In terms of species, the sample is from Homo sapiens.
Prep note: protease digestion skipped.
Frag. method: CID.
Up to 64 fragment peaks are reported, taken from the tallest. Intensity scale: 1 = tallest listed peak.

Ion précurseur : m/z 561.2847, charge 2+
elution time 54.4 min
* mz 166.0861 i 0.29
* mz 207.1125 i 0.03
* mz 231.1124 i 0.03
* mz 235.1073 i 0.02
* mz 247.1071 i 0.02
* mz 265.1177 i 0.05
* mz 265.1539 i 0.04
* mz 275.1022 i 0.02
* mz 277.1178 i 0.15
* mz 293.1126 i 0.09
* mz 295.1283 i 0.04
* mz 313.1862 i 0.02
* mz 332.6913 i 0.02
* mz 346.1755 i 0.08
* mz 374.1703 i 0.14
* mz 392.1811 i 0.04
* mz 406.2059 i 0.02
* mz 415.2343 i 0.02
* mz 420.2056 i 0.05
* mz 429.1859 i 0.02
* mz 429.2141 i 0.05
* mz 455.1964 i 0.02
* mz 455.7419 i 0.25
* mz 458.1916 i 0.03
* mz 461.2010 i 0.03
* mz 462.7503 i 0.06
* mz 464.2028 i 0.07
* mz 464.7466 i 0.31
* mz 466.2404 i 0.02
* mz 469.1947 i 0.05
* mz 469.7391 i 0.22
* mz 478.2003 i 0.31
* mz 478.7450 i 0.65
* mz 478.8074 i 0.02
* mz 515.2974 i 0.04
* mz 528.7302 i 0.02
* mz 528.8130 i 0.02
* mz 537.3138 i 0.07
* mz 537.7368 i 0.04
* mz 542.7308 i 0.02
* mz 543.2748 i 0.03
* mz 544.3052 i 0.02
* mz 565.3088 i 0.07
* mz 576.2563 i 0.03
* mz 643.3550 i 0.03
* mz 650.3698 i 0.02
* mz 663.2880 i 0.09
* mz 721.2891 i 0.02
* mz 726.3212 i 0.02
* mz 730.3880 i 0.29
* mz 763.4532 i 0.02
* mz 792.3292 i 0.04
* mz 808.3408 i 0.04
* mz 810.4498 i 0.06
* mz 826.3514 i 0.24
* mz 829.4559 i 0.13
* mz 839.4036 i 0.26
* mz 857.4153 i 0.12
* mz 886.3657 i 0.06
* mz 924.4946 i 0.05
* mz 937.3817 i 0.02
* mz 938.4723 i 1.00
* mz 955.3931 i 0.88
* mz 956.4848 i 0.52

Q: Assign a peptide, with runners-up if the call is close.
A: EYVSQHLVF (confidence 99%)

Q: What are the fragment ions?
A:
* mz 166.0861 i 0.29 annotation y1
* mz 207.1125 i 0.03 annotation ?
* mz 231.1124 i 0.03 annotation ?
* mz 235.1073 i 0.02 annotation ?
* mz 247.1071 i 0.02 annotation ?
* mz 265.1177 i 0.05 annotation a2
* mz 265.1539 i 0.04 annotation y2
* mz 275.1022 i 0.02 annotation b2-H2O
* mz 277.1178 i 0.15 annotation ?
* mz 293.1126 i 0.09 annotation b2
* mz 295.1283 i 0.04 annotation ?
* mz 313.1862 i 0.02 annotation ?
* mz 332.6913 i 0.02 annotation ?
* mz 346.1755 i 0.08 annotation ?
* mz 374.1703 i 0.14 annotation b3-H2O
* mz 392.1811 i 0.04 annotation b3
* mz 406.2059 i 0.02 annotation ?
* mz 415.2343 i 0.02 annotation y7^2
* mz 420.2056 i 0.05 annotation b7-H2O^2
* mz 429.1859 i 0.02 annotation ?
* mz 429.2141 i 0.05 annotation b7^2
* mz 455.1964 i 0.02 annotation ?
* mz 455.7419 i 0.25 annotation ?
* mz 458.1916 i 0.03 annotation ?
* mz 461.2010 i 0.03 annotation b4-H2O
* mz 462.7503 i 0.06 annotation ?
* mz 464.2028 i 0.07 annotation ?
* mz 464.7466 i 0.31 annotation ?
* mz 466.2404 i 0.02 annotation SQHL internal
* mz 469.1947 i 0.05 annotation ?
* mz 469.7391 i 0.22 annotation b8-H2O^2
* mz 478.2003 i 0.31 annotation ?
* mz 478.7450 i 0.65 annotation b8^2
* mz 478.8074 i 0.02 annotation ?
* mz 515.2974 i 0.04 annotation y4
* mz 528.7302 i 0.02 annotation ?
* mz 528.8130 i 0.02 annotation ?
* mz 537.3138 i 0.07 annotation ?
* mz 537.7368 i 0.04 annotation ?
* mz 542.7308 i 0.02 annotation ?
* mz 543.2748 i 0.03 annotation ?
* mz 544.3052 i 0.02 annotation ?
* mz 565.3088 i 0.07 annotation ?
* mz 576.2563 i 0.03 annotation ?
* mz 643.3550 i 0.03 annotation y5
* mz 650.3698 i 0.02 annotation ?
* mz 663.2880 i 0.09 annotation ?
* mz 721.2891 i 0.02 annotation ?
* mz 726.3212 i 0.02 annotation b6-H2O
* mz 730.3880 i 0.29 annotation y6
* mz 763.4532 i 0.02 annotation ?
* mz 792.3292 i 0.04 annotation ?
* mz 808.3408 i 0.04 annotation ?
* mz 810.4498 i 0.06 annotation ?
* mz 826.3514 i 0.24 annotation ?
* mz 829.4559 i 0.13 annotation y7
* mz 839.4036 i 0.26 annotation b7-H2O
* mz 857.4153 i 0.12 annotation b7
* mz 886.3657 i 0.06 annotation ?
* mz 924.4946 i 0.05 annotation ?
* mz 937.3817 i 0.02 annotation ?
* mz 938.4723 i 1.00 annotation b8-H2O
* mz 955.3931 i 0.88 annotation ?
* mz 956.4848 i 0.52 annotation b8

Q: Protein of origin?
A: Striatin-interacting protein 2 (STRIP2, Q9ULQ0), residues 594 to 602.

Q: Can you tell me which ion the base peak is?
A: It is b8-H2O at m/z 938.4723: the first 8 residues (EYVSQHLV), charge 1+ after loss of water.

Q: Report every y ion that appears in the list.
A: y1, y2, y4, y5, y6 and y7.

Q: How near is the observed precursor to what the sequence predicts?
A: Expected m/z 561.2849; deviation -0.4 ppm.